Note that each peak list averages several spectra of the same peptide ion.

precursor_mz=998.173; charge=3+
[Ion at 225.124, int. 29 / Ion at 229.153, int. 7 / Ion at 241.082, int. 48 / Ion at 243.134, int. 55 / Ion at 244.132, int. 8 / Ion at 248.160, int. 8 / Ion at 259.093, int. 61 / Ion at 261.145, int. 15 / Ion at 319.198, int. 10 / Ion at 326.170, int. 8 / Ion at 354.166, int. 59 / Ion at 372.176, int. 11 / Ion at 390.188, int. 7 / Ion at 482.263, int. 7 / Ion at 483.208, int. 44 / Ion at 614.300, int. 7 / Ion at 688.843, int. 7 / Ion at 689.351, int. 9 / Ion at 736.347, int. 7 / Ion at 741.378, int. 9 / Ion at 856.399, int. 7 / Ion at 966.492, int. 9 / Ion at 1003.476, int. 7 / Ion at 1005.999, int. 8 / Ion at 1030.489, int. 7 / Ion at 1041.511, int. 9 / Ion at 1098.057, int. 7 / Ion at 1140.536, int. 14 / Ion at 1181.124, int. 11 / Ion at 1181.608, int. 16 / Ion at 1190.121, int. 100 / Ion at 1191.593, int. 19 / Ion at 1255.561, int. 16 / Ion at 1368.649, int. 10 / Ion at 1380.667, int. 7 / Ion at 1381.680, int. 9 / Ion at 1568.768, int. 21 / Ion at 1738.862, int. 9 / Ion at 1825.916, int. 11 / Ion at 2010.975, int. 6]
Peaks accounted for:
| m/z | ion |
|---|---|
| 248.160 | y(2) |
| 319.198 | y(3) |
| 482.263 | y(4) |
| 614.300 | b(5) |
| 741.378 | y(7) |
| 856.399 | y(8) |
| 1003.476 | y(9) |
| 1005.999 | y(19) 2+ |
| 1041.511 | y(20) 2+ |
| 1098.057 | y(21) 2+ |
| 1140.536 | y(10) |
| 1181.124 | y(23)-H2O 2+ |
| 1181.608 | y(23)-NH3 2+ |
| 1190.121 | y(23) 2+ |
| 1255.561 | y(11) |
| 1368.649 | y(12) |
| 1568.768 | y(14) |
| 1738.862 | y(16) |
| 1825.916 | y(17) |
| 2010.975 | y(19) |
Proposed sequence: E(-18.01)STWKALLAGQSGISLIDHFDTSAYATK
Confidence in the match: 99%
Other possibilities: none close
Modifications: cyclisation to pyroglutamate on E1; Formula: C135H206N34O43; Bonds covered: 16 of 27; From protein: 3-oxoacyl-[acyl-carrier-protein] synthase 2 (fabF, P0AAI5); Taxon: Escherichia coli

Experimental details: The sample under study is from Escherichia coli. Ion dissociation was performed by HCD.